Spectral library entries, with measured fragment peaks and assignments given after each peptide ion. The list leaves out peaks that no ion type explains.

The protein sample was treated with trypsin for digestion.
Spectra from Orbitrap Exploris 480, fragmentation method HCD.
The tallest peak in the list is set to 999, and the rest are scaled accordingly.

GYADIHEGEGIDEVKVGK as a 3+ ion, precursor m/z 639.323
102.055 ... 28 [immonium E],
110.072 ... 89 [immonium H],
129.103 ... 245 [y1-H2O],
130.087 ... 24 [y1-NH3],
136.076 ... 360 [immonium Y],
143.119 ... 47 [int(GI-CO)],
147.114 ... 37 [y1],
171.114 ... 17 [int(GI)],
186.125 ... 16 [y2-H2O],
193.098 ... 999 [a2],
204.136 ... 113 [y2],
217.082 ... 20 [int(DE-CO)],
221.093 ... 264 [b2],
223.157 ... 21 [int(IH-CO)],
228.172 ... 28 [int(VK)],
245.078 ... 34 [int(DE)],
251.152 ... 51 [int(IH)],
267.110 ... 27 [int(HE)],
292.131 ... 42 [b3],
303.205 ... 116 [y3],
321.205 ... 34 [y6-H2O(2+)],
344.148 ... 19 [int(DEV)],
366.180 ... 27 [int(DIH)],
380.195 ... 21 [int(IHE)],
387.723 ... 56 [y7(2+)],
407.160 ... 35 [b4],
413.289 ... 14 [y4-H2O],
431.300 ... 132 [y4],
437.216 ... 69 [int(ADIH)],
456.286 ... 15 [int(EVKV)],
495.223 ... 19 [int(DIHE)],
530.368 ... 99 [y5],
565.963 ... 27 [y16(3+)],
641.400 ... 20 [y6-H2O],
657.299 ... 36 [b6],
659.414 ... 92 [y6],
689.854 ... 35 [y13-H2O(2+)],
698.861 ... 202 [y13(2+)],
746.396 ... 26 [y14-H2O(2+)],
755.404 ... 120 [y14(2+)],
774.440 ... 308 [y7],
803.909 ... 15 [y15-H2O(2+)],
804.405 ... 17 [y15-NH3(2+)],
812.917 ... 111 [y15(2+)],
839.430 ... 58 [y16-H2O(2+)],
843.368 ... 18 [b8],
848.436 ... 382 [y16(2+)],
887.517 ... 17 [y8],
972.413 ... 56 [b9],
1029.433 ... 205 [b10],
1073.596 ... 15 [y10],
1130.610 ... 102 [y11],
1142.511 ... 19 [b11],
1241.644 ... 17 [y12-H2O],
1257.541 ... 18 [b12],
1259.653 ... 74 [y12],
1386.588 ... 17 [b13],
1396.714 ... 16 [y13]
Confidence: secure

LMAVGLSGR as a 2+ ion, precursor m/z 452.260
104.054 ... 90 [immonium M],
175.120 ... 137 [y1],
217.138 ... 450 [a2],
245.132 ... 308 [b2],
316.172 ... 166 [b3],
432.257 ... 48 [y4],
489.281 ... 545 [y5],
588.352 ... 334 [y6],
641.370 ... 47 [y7-H2O],
659.387 ... 999 [y7],
790.430 ... 185 [y8]
Confidence: secure